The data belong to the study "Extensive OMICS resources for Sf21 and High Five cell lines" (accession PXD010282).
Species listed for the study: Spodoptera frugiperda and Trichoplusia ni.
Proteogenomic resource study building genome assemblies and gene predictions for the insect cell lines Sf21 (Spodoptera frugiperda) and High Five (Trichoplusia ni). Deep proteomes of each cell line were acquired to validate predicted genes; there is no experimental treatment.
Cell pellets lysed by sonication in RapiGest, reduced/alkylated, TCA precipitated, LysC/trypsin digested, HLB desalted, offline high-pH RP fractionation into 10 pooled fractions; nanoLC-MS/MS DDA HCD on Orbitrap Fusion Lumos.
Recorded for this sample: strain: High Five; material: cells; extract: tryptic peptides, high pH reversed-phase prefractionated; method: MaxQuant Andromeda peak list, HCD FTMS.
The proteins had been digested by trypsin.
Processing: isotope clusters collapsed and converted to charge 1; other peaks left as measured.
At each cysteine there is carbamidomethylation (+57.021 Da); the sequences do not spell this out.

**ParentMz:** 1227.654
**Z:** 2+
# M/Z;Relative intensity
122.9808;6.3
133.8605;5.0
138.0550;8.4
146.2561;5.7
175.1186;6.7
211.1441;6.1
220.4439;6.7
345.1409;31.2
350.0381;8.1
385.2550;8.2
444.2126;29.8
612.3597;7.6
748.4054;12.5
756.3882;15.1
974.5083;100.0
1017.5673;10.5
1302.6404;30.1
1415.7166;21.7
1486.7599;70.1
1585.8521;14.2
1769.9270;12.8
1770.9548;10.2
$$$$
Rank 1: TDQVIQALVALVNDPEPEHPLR (near certain)
Formula: C108H176N30O35 | Calculated monoisotopic mass: 2453.2914 Da | Intensity explained: 84% | Backbone bonds with an ion: 12 of 21 | Protein's organism: Spodoptera frugiperda | Observed mass: 2453.293 Da | Residues whose order the peaks leave open: T1-Q3, I5-Q6, V12-D14, P15-E16, P17-H19, P20-L21
What each peak is: [(175.12, "y1 +R"), (385.26, "y3 +PL"), (748.41, "y6 +PEH"), (974.51, "y8 +PE"), (1302.64, "y11 +VND"), (1415.72, "y12 +L"), (1486.76, "y13 +A"), (1585.85, "y14 +V"), (1769.93, "y16 +AL"), (345.14, "b3 +TDQ"), (444.21, "b4 +V"), (756.39, "b7 +IQA"), (211.14, "int PL")]